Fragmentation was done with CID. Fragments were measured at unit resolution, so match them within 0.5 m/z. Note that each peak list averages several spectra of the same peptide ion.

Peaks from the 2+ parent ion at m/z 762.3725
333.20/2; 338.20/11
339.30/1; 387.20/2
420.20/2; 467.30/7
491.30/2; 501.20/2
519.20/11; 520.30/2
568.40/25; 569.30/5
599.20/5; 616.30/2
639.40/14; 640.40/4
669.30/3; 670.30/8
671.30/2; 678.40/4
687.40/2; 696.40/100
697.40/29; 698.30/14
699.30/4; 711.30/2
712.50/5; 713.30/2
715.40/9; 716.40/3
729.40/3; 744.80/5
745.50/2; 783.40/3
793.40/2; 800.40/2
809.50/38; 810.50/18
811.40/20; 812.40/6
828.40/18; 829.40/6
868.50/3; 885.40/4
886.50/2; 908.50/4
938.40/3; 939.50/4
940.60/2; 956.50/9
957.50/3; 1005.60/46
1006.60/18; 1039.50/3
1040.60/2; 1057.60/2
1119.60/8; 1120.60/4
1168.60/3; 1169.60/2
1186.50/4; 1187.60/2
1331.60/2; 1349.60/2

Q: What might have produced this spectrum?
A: Q(pyro)EVINELFYTER (strong, 95%)

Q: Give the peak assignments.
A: 696.40 b6, 809.50 b7, 568.40 y4, 811.40 y6-NH3, 828.40 y6, 715.40 y5, 956.50 b8, 1119.60 b9, 829.40 y6 iso1, 812.40 y6-NH3 iso1, 569.30 y4 iso1, 678.40 b6-H2O, 1120.60 b9 iso1, 716.40 y5 iso1, 1349.60 b11

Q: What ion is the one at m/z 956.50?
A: The m/z 956.50 peak is b8, meaning the first 8 residues (QEVINELF), charge 1+.

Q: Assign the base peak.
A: At m/z 696.40 the ion is b6, which denotes the first 6 residues (QEVINE), charge 1+.